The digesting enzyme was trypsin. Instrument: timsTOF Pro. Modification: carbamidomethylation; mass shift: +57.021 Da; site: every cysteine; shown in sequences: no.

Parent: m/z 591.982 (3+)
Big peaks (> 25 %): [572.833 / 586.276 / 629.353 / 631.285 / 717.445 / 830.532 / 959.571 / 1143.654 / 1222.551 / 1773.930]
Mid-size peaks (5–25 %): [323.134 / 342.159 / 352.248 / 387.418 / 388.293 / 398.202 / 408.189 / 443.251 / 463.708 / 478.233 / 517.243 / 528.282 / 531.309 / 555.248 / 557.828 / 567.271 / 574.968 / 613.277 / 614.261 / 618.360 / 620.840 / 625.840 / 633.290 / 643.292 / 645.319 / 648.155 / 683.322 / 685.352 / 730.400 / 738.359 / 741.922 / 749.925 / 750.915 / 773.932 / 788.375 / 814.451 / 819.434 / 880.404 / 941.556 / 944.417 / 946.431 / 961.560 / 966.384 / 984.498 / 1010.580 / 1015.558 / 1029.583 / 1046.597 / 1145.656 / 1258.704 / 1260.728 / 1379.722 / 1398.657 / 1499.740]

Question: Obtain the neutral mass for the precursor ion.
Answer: 1772.924 Da, which is the difference m/z − 1.00728 multiplied by 3.

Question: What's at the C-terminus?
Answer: Lysine (K).

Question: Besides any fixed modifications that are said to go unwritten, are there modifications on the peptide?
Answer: Yes, modified as follows: oxidation on M1.

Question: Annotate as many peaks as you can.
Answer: y3 (388.293); y6 (717.445); y7 (830.532); y8 (959.571); y9 (1046.597); y10 (1143.654); y11++ (629.353); y13++ (749.925); b4 (517.243); b5 (631.285); b8 (944.417); b13 (1499.740); y8-H2O (941.556); y9-NH3 (1029.583); y11-NH3++ (620.840); b5-H2O (613.277); b5-NH3 (614.261); precursor (1773.930); int ISEI (443.251); int PSEISE (643.292)

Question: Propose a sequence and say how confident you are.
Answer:
1. M[Oxidation]QQLNPSEISEILKK | 99%

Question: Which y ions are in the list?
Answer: y3, y6, y7, y8, y9, y10, y11 and y13.

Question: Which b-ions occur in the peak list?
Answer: b4, b5, b8 and b13.

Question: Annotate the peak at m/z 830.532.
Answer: That's y7 at m/z 830.532, in other words the last 7 residues (ISEILKK), charge 1+.

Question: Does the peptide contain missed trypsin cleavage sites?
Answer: No cut occurred after K14, so the count is 1.